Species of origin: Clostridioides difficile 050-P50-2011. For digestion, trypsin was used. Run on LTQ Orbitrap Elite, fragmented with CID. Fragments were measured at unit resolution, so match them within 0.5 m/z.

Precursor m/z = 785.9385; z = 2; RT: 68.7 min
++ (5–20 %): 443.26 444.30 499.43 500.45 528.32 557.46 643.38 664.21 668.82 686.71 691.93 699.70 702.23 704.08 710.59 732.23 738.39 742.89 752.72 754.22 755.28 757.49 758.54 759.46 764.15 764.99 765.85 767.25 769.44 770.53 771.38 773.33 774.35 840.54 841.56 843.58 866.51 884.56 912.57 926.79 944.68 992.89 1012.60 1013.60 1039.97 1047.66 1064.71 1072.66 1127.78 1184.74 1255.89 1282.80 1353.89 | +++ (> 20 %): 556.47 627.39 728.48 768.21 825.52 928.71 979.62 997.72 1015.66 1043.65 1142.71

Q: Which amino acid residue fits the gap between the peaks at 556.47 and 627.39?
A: The two peaks differ by 70.92; this matches alanine (A), residue mass 71.04.

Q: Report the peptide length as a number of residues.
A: It contains 16 residues.

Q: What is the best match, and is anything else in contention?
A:
1) SDIIVDSITAGPLAAK: confident

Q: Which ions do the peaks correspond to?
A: y5 499.43, b5 528.32, y6 556.47, y6 13C 557.46, y7 627.39, b6 643.38, y8 728.48, b8-H2O 825.52, y9 841.56, b8 843.58, y10 928.71, b9 944.68, b10-H2O 997.72, b10 1015.66, y11 1043.65, b11 1072.66, y12 1142.71, y13 1255.89, b13 1282.80, b14 1353.89

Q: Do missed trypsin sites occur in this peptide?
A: Zero.

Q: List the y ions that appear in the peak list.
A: y5, y6, y7, y8, y9, y10, y11, y12 and y13.

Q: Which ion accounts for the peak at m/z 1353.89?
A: It is b14 at m/z 1353.89: the first 14 residues (SDIIVDSITAGPLA), charge 1+.